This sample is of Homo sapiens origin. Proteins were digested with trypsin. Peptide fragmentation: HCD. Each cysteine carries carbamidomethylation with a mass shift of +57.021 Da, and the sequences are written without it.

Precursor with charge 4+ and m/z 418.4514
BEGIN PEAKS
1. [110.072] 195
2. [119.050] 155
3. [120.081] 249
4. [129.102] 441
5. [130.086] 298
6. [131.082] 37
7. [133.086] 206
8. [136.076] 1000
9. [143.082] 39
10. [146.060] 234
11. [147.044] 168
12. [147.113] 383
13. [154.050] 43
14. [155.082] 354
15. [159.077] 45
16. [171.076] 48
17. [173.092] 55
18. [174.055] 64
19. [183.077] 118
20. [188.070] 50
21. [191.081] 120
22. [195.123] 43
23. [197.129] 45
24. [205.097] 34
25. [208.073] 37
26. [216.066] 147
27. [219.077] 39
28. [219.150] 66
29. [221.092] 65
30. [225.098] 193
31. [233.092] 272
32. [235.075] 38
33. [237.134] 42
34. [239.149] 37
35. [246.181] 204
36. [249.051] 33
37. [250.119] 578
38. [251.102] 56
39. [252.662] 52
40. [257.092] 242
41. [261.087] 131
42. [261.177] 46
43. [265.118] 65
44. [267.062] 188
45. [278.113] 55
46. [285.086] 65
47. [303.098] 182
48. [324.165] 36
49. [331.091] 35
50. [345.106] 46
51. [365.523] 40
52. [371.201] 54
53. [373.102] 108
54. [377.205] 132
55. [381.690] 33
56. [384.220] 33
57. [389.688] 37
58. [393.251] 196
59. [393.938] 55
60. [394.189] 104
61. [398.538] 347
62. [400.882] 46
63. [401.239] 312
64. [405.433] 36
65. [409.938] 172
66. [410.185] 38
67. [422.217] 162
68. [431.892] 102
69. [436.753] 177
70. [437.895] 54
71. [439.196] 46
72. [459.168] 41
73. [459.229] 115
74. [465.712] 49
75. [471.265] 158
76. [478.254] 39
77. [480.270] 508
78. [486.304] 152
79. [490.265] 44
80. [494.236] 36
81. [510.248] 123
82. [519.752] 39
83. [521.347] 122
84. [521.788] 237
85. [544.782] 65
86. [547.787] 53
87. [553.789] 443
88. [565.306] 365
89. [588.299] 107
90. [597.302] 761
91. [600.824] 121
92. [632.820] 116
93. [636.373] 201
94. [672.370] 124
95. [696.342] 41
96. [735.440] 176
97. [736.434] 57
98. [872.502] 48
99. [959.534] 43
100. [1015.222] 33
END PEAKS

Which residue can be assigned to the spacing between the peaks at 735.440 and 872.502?
Observed 137.062, residue mass 137.059, matched to histidine (H).

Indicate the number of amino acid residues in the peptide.
The peptide has 14 residues.

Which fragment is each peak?
136.076 immonium Y
597.302 y10 2+
250.119 a2
480.270 y8 2+
553.789 y9 2+
129.102 y1-H2O
147.113 y1
565.306 y10-CH4SO 2+
398.538 y10 3+
130.086 y1-NH3
120.081 immonium F
521.788 y9-CH4SO 2+
246.181 y2
636.373 y5
393.251 y3
110.072 immonium H
225.098 internal-SH
436.753 y7 2+
735.440 y6
422.217 y11 3+
471.265 y8-H2O 2+
261.087 b2-NH3
521.347 y4
600.824 y11-CH4SO 2+
632.820 y11 2+
588.299 y10-H2O 2+
544.782 y9-H2O 2+
278.113 b2
252.662 y4-NH3 2+
872.502 y7
261.177 y4 2+
439.196 internal-SHVD
197.129 y3 2+
159.077 internal-AS
490.265 internal-VDKF
959.534 y8
237.134 internal-HV
459.168 internal-SM(ox)SH
235.075 internal-SM(ox)
131.082 internal-AS-CO
324.165 internal-SHV

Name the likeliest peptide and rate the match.
NYEASM(ox)SHVDKFVK (high)

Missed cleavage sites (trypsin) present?
The number of missed sites is 1: after K11.

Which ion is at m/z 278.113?
m/z 278.113 represents b2, namely the first 2 residues (NY), charge 1+.